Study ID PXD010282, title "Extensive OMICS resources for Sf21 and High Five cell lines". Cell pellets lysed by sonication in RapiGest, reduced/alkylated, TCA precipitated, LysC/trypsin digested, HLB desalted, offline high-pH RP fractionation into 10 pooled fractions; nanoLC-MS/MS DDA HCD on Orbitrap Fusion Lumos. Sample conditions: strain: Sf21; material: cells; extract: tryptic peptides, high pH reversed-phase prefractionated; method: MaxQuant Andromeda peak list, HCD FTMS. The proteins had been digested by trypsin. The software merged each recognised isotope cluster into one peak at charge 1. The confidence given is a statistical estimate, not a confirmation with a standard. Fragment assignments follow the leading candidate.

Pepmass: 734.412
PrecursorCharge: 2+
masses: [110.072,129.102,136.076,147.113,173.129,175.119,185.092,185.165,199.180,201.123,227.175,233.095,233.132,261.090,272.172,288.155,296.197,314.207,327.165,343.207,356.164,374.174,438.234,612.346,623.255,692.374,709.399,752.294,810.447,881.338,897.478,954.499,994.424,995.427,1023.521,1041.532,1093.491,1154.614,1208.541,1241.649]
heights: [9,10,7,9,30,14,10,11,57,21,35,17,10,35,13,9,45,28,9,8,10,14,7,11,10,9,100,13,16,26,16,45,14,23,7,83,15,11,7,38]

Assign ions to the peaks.
ion	m/z
y1+ +R	175.119
y2+ +P	272.172
y3+ +A	343.207
y6+ +PTA	612.346
y7+ +P	709.399
y8+ +T	810.447
y9+ +S	897.478
y10+ +G	954.499
y11+ +S	1041.532
y12+ +I	1154.614
y13+ +S	1241.649
b2+ +LI	227.175
b3+ +S	314.207
y7-NH3+	692.374
y11-H2O+	1023.521
b3-H2O+	296.197
a2+	199.180
internal IS-CO	173.129
internal IS	201.123
internal SIS	288.155
internal PPTAA	438.234

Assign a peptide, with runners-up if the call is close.
LISISGSTPPTAAPR (99%)

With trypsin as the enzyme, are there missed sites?
None present.

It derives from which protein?
SFRICE_004522 (SFRICE_004522, A0A2H1W7F0, Spodoptera frugiperda), residues 319 to 333 (shared; other genes: 1).